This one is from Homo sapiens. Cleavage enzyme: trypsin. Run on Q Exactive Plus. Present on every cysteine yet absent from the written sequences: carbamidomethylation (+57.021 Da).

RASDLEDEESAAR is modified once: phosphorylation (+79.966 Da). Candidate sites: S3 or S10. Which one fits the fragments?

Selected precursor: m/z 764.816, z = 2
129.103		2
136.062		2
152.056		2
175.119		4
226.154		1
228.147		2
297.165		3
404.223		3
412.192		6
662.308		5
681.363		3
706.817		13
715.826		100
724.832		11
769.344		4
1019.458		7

A modification at S3 accounts for y4 at 404.223, y6 at 662.308 and y9 at 1019.458, whereas one at S10 does not. RAS[+79.9663]DLEDEESAAR, with S3 as the site.

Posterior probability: 0.99
What each peak is: {"175.119": "y1", "228.147": "b2", "297.165": "b3-H3PO4", "404.223": "y4", "412.192": "b4-H3PO4", "662.308": "y6", "715.826": "precursor-H3PO4 2+", "769.344": "b7-H3PO4", "1019.458": "y9"}